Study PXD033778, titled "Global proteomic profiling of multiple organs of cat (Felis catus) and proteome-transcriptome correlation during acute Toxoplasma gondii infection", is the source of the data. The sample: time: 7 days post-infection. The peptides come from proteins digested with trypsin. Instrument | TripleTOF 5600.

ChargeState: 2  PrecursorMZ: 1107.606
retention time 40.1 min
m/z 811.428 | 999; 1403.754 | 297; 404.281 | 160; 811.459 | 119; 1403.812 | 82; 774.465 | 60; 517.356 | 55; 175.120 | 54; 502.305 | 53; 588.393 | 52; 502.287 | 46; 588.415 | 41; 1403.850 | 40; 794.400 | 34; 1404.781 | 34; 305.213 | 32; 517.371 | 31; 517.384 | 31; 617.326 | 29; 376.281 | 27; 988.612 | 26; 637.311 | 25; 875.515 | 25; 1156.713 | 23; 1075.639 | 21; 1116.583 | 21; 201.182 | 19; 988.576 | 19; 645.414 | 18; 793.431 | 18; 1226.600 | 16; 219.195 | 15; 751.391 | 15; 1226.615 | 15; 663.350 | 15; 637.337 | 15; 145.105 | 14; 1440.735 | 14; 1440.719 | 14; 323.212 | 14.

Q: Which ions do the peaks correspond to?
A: 175.120 is y1 | 305.213 is tag ion | 376.281 is a1 | 404.281 is b1 | 502.305 is y4 | 517.371 is b2 | 588.393 is b3 | 617.326 is y5 | 645.414 is b4 | 774.465 is b5 | 793.431 is y7-H2O | 794.400 is y7-NH3 | 811.428 is y7 | 875.515 is b6 | 988.612 is b7 | 1075.639 is b8 | 1226.600 is y11 | 1403.754 is b11 | 1440.735 is y13

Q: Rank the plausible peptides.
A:
- [+304.2054]-VLAGETLSVNDPPDVLDR | very high, 99%

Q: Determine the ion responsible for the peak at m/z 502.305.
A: The peak at m/z 502.305 belongs to y4, i.e. the last 4 residues (VLDR), charge 1+.

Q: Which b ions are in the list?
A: b1, b2, b3, b4, b5, b6, b7, b8 and b11.

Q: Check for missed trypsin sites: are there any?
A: None were missed.

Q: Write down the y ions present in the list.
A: y1, y4, y5, y7, y11 and y13.